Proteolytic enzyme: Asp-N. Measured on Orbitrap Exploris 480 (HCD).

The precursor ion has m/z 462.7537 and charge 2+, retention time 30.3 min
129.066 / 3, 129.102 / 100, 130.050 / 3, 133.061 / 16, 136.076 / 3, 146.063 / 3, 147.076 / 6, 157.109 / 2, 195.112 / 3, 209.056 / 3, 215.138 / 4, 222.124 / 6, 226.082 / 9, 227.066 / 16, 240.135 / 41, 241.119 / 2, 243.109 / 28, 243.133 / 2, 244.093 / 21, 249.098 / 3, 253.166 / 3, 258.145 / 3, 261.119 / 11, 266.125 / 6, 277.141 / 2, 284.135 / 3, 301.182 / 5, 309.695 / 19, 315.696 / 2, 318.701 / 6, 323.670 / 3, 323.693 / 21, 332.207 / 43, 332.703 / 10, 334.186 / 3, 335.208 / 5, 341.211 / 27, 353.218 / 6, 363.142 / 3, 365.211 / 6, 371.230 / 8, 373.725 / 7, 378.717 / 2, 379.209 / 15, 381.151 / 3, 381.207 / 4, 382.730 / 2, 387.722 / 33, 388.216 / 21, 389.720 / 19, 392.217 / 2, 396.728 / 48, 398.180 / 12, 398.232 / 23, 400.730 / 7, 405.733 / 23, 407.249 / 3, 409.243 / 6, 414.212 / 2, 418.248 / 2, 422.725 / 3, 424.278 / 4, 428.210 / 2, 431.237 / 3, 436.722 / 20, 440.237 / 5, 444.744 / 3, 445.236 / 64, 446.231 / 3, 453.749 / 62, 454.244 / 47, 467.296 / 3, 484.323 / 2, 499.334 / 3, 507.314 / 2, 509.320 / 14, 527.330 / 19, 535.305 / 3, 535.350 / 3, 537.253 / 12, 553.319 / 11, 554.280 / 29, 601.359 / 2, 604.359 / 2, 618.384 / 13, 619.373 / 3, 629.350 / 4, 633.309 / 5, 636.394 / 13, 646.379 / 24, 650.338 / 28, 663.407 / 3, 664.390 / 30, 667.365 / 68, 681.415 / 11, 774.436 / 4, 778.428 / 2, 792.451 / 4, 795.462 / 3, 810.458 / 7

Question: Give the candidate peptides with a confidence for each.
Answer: EKIRHQN
ID confidence: very high, 99%
Competing matches: -

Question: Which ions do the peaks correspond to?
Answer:
* 133.061 = y1
* 240.135 = b2-18
* 241.119 = b2-17
* 243.109 = y2-18
* 244.093 = y2-17
* 258.145 = b2
* 261.119 = y2
* 266.125 = internal HQ
* 323.693 = b5-18^2
* 334.186 = y5^2
* 353.218 = b3-18
* 371.230 = b3
* 381.151 = y3-17
* 387.722 = b6-18^2
* 388.216 = b6-17^2
* 389.720 = y6-17^2
* 396.728 = b6^2
* 398.180 = y3
* 398.232 = y6^2
* 407.249 = internal IRH
* 453.749 = precursor-18^2
* 454.244 = precursor-17^2
* 499.334 = a4
* 509.320 = b4-18
* 527.330 = b4
* 535.350 = internal KIRH
* 537.253 = y4-17
* 554.280 = y4
* 636.394 = a5
* 646.379 = b5-18
* 650.338 = y5-17
* 664.390 = b5
* 667.365 = y5
* 774.436 = b6-18
* 778.428 = y6-17
* 792.451 = b6
* 795.462 = y6

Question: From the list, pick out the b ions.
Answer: b2, b3, b4, b5 and b6.